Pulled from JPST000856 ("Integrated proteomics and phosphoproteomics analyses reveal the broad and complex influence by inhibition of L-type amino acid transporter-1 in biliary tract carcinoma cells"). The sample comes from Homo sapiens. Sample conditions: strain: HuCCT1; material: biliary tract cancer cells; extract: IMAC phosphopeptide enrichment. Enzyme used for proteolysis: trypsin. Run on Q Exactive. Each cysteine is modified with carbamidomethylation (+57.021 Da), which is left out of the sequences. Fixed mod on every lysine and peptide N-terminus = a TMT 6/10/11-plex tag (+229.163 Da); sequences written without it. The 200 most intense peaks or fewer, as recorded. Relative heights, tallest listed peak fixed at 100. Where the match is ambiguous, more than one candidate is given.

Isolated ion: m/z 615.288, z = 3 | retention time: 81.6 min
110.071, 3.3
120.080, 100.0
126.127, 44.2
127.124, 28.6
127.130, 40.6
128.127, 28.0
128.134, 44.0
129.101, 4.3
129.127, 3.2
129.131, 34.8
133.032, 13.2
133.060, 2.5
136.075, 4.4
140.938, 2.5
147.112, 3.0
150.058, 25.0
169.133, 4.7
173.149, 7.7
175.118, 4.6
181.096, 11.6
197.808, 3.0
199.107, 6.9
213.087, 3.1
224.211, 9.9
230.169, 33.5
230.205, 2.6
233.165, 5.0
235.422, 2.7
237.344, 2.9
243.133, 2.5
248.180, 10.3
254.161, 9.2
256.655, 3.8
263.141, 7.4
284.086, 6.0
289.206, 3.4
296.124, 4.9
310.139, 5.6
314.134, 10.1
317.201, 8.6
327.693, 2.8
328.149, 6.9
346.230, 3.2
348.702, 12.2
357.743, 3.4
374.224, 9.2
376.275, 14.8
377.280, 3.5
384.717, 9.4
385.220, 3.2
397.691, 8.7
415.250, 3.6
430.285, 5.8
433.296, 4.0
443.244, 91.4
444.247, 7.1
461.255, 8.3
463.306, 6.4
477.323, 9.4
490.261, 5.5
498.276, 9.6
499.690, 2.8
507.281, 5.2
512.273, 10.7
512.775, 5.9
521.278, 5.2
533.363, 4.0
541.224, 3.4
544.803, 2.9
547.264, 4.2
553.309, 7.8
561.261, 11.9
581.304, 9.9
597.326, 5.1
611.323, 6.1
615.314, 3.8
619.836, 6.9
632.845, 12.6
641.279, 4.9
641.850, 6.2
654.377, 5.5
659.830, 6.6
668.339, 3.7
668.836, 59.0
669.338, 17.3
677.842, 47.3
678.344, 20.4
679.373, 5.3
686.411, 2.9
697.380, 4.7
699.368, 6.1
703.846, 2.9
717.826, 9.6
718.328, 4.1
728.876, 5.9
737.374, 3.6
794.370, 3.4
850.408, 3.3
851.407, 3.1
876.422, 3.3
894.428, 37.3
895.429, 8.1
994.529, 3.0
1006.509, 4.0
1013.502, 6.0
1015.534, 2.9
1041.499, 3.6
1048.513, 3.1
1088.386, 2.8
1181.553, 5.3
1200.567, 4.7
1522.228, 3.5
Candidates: {"SGS(ph)PRPTEPTDFLM": "99%"}
PTMs: phosphorylation on S3
Monoisotopic mass: 1842.8426 Da
Matched intensity: 62%
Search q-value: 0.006
Organism: Homo sapiens
Labelled peaks: 150.058 = y1; 263.141 = y2; 317.201 = b1; 374.224 = b2; 541.224 = b3; 794.370 = b5; 397.691 = b5++; 561.261 = b8++; 717.826 = b11++; 443.244 = b3-H3PO4; 348.702 = b5-H3PO4++; 512.273 = b8-H3PO4++; 1200.567 = b9-H2O; 611.323 = b10-H3PO4++; 668.836 = b11-H3PO4++; 289.206 = a1; 346.230 = a2; 181.096 = internal-PT-H2O; 199.107 = internal-PT; 254.161 = internal-PR; 296.124 = internal-PTD-H2O; 310.139 = internal-PTE-H2O; 314.134 = internal-PTD; 328.149 = internal-PTE; 581.304 = internal-PRPTE; 641.279 = internal-PTEPTD; 120.080 = imm(F); 230.169 = intact tag; 126.127 = tag reporter; 127.124 = tag reporter; 127.130 = tag reporter; 128.127 = tag reporter; 128.134 = tag reporter; 129.127 = tag reporter; 129.131 = tag reporter; 444.247 = b3-H3PO4 13C; 512.775 = b8-H3PO4++ 13C; 669.338 = b11-H3PO4++ 13C; 718.328 = b11++ 13C